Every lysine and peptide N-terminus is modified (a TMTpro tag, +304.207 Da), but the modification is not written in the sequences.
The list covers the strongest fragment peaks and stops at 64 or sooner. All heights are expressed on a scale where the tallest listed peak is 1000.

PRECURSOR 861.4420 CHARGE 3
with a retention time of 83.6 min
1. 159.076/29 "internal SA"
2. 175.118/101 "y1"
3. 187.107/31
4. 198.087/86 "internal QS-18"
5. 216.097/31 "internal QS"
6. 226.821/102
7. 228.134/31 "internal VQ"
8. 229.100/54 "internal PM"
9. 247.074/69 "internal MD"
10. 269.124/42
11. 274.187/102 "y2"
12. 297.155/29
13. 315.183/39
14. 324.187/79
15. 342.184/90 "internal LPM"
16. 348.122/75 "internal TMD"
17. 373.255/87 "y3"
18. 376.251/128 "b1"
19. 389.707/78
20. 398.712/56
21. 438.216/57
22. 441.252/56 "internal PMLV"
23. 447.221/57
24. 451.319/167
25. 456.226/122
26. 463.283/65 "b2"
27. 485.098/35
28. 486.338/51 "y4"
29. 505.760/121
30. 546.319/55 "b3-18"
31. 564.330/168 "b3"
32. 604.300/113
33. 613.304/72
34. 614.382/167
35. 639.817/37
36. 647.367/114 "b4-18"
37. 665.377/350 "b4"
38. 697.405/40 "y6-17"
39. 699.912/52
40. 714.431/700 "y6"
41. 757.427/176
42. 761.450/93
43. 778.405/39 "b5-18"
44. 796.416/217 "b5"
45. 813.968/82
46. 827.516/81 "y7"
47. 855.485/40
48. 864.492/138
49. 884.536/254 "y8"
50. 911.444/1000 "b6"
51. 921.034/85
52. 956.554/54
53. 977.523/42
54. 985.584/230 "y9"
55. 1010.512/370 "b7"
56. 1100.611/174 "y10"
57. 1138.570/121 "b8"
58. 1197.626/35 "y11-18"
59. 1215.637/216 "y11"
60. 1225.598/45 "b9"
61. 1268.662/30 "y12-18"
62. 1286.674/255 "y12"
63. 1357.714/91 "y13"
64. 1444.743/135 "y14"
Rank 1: ASTTMDVQSAADDTGLPMLVVR
Posterior probability: 99%
Molecular formula: C102[13C]7H185N27[15N]2O38S2 | Calculated mass: 2581.3052 Da | Precursor error: -0.4 ppm | Share of listed intensity explained: 73% | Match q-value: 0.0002 | Measured neutral mass: 2581.304 Da

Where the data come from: Digest: trypsin. MS used: Orbitrap Fusion Lumos.